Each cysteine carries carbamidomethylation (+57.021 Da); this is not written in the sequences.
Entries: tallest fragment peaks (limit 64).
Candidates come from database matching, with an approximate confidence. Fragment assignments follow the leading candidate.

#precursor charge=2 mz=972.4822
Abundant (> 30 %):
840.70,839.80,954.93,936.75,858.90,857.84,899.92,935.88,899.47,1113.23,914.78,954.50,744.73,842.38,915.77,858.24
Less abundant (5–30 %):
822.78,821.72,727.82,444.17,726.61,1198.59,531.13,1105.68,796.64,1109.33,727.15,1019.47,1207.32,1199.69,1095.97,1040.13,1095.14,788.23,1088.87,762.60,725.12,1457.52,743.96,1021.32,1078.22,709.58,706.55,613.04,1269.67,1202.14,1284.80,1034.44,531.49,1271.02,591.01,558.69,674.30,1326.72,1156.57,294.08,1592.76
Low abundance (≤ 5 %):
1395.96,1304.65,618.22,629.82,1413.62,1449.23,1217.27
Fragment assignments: 531.13 (y5), 1198.59 (y11), 1326.72 (y12), 1592.76 (y14), 618.22 (b5), 1019.47 (b9), 1156.57 (b10), 1284.80 (b11), 1413.62 (b12), 899.47 (b16^2), 591.01 (y11-H2O^2), 788.23 (y7 or y14-H2O^2), 1199.69 (y11+i)
Ranked matches: {"HVDEHKSGEHKEGIVDK": 0.90}
Modifications: none; Explained intensity: 12%; Bonds covered: 8 of 16; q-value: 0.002; Taxon: Arabidopsis thaliana; Residues whose order the peaks leave open: H1-D3, E4-H5, S7-E9, G13-D16

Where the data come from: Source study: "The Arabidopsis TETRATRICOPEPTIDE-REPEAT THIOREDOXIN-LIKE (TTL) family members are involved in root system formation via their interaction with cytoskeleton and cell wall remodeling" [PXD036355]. Material from Arabidopsis thaliana was analysed. Conditions of this sample: material: seedlings (2-week-old); extract: anti-GFP immunoprecipitate. enzyme=trypsin. The instrument in this experiment was Orbitrap Fusion. Fragment tolerance: 0.5 m/z.